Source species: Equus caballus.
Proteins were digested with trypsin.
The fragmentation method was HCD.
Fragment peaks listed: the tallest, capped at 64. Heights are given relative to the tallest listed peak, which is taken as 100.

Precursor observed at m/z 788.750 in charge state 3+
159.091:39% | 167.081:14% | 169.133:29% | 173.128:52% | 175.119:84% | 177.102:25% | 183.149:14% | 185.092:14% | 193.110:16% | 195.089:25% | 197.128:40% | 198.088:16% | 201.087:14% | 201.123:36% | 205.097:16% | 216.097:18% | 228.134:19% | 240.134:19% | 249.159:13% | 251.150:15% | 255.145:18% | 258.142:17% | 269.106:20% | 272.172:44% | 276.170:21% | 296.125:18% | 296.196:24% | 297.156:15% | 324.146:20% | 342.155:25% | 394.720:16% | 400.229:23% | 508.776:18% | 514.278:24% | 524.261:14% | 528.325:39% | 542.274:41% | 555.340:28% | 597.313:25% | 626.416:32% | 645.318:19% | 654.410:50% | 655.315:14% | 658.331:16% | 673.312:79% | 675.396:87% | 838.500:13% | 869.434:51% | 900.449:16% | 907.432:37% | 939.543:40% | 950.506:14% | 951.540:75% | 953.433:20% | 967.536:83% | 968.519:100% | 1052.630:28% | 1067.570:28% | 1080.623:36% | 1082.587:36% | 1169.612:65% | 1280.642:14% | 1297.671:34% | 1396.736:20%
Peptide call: SLGFHMPVVVQSMYIFKQPR
Confidence: very high, 99%
Modifications: none; Calculated mass: 2363.2282 Da; Matched intensity: 59%; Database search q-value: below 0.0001; Protein's organism: Equus caballus; Neutral mass: 2363.228 Da
Matched peaks:
mz,ion
175.119,y1
272.172,y2
400.229,y3
528.325,y4
675.396,y5
951.540,y7
1082.587,y8
1169.612,y9
1297.671,y10
1396.736,y11
201.123,b2
258.142,b3
542.274,b5
673.312,b6
869.434,b8
1067.570,b10
255.145,y2-NH3
1280.642,y10-NH3
240.134,b3-H2O
524.261,b5-H2O
173.128,a2
514.278,a5
645.318,a6
169.133,internal PV-CO
177.102,internal GF-CO
197.128,internal PV
198.088,internal QS-H2O
205.097,internal GF
216.097,internal QS
228.134,internal VQ
269.106,internal HM
276.170,internal FK
296.196,internal PVV
342.155,internal GFH